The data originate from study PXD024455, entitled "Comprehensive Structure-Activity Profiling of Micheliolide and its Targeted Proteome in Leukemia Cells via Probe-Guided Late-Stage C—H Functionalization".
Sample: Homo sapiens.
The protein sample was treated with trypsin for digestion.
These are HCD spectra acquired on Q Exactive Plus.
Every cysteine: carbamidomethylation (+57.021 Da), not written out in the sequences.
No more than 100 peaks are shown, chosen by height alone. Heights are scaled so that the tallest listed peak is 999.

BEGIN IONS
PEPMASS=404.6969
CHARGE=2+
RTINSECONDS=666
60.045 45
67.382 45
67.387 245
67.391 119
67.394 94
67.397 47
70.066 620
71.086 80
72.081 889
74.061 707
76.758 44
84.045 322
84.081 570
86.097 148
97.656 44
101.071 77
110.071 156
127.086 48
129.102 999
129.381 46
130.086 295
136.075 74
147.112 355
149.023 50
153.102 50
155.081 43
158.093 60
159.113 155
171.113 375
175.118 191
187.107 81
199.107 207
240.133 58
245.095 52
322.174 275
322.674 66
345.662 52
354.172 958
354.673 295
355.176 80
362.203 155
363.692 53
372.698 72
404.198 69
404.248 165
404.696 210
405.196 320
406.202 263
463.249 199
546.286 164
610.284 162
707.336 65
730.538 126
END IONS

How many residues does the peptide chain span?
7 residues long.

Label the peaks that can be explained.
m/z 147.11: y1 +K
m/z 362.20: y3 +SQ
m/z 463.25: y4 +T
m/z 610.28: y5 +M(ox)
m/z 707.34: y6 +P
m/z 354.17: y6²⁺
m/z 199.11: b2 +TP
m/z 129.10: y1-H2O
m/z 130.09: y1-NH3
m/z 546.29: y5-CH4SO
m/z 322.17: y6-CH4SO²⁺
m/z 345.66: y6-NH3²⁺
m/z 74.06: a1
m/z 171.11: a2
m/z 372.70: p-CH4SO²⁺
m/z 404.70: p²⁺
m/z 245.10: internal-PM(ox)
m/z 60.05: Imm-S
m/z 70.07: Imm-P
m/z 84.05: Imm-Q-NH3
m/z 84.08: Imm-K-NH3
m/z 101.07: Imm-Q
m/z 322.67: y6-CH4SO²⁺ isotope
m/z 354.67: y6²⁺ isotope
m/z 355.18: y6²⁺ 2nd isotope

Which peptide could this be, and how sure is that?
TPM(ox)TSQK
Reliability: 0.99

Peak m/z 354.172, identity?
m/z 354.172 is y6²⁺: the last 6 residues (PMTSQK), charge 2+.

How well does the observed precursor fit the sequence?
theoretical_mz=404.6971; error=-0.5 ppm.

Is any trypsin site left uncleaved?
No, none.

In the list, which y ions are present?
y1, y3, y4, y5 and y6.